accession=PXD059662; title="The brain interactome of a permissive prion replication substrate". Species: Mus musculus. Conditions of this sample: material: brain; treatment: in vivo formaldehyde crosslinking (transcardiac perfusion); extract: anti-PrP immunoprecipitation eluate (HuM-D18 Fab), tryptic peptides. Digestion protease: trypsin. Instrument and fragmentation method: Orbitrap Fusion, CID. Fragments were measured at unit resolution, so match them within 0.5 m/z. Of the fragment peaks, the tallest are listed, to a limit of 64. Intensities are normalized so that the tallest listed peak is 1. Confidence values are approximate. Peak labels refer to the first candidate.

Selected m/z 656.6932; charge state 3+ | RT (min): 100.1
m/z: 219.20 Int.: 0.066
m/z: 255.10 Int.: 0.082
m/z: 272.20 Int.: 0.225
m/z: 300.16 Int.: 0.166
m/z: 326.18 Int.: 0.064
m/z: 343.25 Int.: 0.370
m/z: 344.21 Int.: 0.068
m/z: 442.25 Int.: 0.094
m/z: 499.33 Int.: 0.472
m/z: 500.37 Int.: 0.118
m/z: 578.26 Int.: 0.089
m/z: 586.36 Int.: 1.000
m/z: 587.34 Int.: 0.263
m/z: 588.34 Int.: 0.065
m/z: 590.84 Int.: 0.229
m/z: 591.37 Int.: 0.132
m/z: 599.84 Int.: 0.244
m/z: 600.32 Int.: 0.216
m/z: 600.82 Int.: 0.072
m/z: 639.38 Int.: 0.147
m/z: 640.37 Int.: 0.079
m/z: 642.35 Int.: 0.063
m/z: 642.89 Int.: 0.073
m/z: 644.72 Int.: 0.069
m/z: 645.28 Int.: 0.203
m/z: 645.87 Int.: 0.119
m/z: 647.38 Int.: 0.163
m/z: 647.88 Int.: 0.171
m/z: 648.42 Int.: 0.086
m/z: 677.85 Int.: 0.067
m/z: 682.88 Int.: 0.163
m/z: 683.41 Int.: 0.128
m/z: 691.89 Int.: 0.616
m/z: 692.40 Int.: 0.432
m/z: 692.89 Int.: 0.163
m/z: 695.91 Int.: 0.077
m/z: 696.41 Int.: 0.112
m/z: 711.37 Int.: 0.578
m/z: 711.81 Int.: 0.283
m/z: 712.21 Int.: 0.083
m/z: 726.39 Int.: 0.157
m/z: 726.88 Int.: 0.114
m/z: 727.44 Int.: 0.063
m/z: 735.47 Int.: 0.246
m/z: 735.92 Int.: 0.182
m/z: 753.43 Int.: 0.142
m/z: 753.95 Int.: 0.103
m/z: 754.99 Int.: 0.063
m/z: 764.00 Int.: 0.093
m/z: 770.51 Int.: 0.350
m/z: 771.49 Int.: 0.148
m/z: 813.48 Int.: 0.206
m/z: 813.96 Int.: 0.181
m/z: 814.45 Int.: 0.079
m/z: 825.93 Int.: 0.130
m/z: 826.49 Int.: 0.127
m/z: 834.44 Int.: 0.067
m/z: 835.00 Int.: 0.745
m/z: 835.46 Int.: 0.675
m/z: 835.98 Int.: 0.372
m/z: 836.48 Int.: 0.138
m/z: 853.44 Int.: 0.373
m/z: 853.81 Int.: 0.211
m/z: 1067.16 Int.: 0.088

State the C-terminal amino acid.
R, that is, arginine.

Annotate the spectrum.
a2 at 272.20, b2 at 300.16, y3-NH3 at 326.18, y3 at 343.25, y4 at 442.25, y5 at 499.33, y5 isotope at 500.37, b4 at 578.26, y6 at 586.36, y6 isotope at 587.34, b7-H2O^2+ at 590.84, b7^2+ at 599.84, y7-H2O at 639.38, y10^2+ at 645.28, b8-H2O^2+ at 647.38, b9-H2O^2+ at 682.88, b9^2+ at 691.89, y11^2+ at 696.41, b10-H2O^2+ at 726.39, b10^2+ at 735.47, y12^2+ or y8-NH3 at 753.43, b11^2+ at 764.00, y8 at 770.51, y8 isotope at 771.49, b12^2+ at 813.48, y13^2+ at 835.00

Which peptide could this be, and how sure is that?
WIYDTSK(itraq8)LASGVPAR (confidence 0.99)

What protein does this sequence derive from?
Ig kappa chain V-VI region NQ2-48.2.2 (P04941), residues 46 to 60; it is shared, with other genes numbering 6.

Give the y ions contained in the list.
y3, y4, y5, y6, y8, y10, y11 and y13.

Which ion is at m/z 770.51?
The peak at m/z 770.51 is the ion y8, which here means the last 8 residues (LASGVPAR), charge 1+.

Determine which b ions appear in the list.
b2, b4, b7, b9, b10, b11 and b12.